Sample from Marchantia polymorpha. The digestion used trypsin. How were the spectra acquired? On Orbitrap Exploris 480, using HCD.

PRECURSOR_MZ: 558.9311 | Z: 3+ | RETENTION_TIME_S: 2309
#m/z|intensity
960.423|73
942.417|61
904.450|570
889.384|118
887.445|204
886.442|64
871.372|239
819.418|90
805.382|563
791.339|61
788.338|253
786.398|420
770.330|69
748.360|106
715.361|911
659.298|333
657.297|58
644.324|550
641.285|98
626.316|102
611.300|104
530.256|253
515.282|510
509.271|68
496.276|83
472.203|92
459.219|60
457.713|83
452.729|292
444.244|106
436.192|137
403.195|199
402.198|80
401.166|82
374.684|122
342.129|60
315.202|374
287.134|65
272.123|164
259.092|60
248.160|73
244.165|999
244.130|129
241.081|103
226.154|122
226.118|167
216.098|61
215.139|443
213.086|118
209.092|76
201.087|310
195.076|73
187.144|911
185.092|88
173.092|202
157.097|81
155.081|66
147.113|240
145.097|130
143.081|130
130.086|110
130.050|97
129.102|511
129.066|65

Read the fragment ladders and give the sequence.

For the precursor at m/z 558.9311 in charge state 3+, the neutral mass is 1673.771 Da.

y ladder, starting at 19.018 for water plus a proton, read from the C-terminus:
y1 147.113: +128.095 = K
y2 244.165: +97.052 = P
y3 315.202: +71.037 = A
y4 444.244: +129.042 = E
y5 515.282: +71.038 = A
y6 644.324: +129.042 = E
y7 715.361: +71.037 = A
y8 786.398: +71.037 = A
y9 887.445: +101.047 = T
From the end of the y ladder to the whole peptide (MH+): 787.33 = an unresolved gap

The b series is read from the N-terminus and starts from a proton (1.007):
b2 244.130: +243.123 = a gap, perhaps D + K, or R + S
b4 402.198: +158.068 = a gap, perhaps A + S, or G + T
b5 459.219: +57.021 = G
b6 530.256: +71.037 = A
b7 659.298: +129.042 = E
b8 788.338: +129.040 = E
b9 889.384: +101.046 = T
b10 960.423: +71.039 = A

What the steps support is {243.123}{158.068}GAEETAAEAEAPK; they leave the rest open.

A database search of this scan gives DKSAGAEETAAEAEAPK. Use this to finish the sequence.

DK weighs 243.122, for the gap of 243.123.
SA weighs 158.069, for the gap of 158.068.
Calculated mass 1673.774 Da; observed 1673.771 Da.

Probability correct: 99%
Fragment matches:
147.11 y1
244.17 y2
315.20 y3
444.24 y4
515.28 y5
644.32 y6
715.36 y7
786.40 y8
887.45 y9
244.13 b2
402.20 b4
459.22 b5
530.26 b6
659.30 b7
788.34 b8
889.38 b9
960.42 b10
129.10 y1-H2O
130.09 y1-NH3
226.15 y2-H2O
626.32 y6-H2O
226.12 b2-H2O
641.29 b7-H2O
770.33 b8-H2O
871.37 b9-H2O
436.19 b9-H2O^2+
942.42 b10-H2O
472.20 b10-NH3^2+
129.07 int. AG
143.08 int. AA
145.10 int. TA-CO
155.08 int. TA-H2O
173.09 int. TA
201.09 int. AE
216.10 int. SAG
241.08 int. EE-H2O
259.09 int. EE
272.12 int. AAE
287.13 int. SAGA
401.17 int. AEAE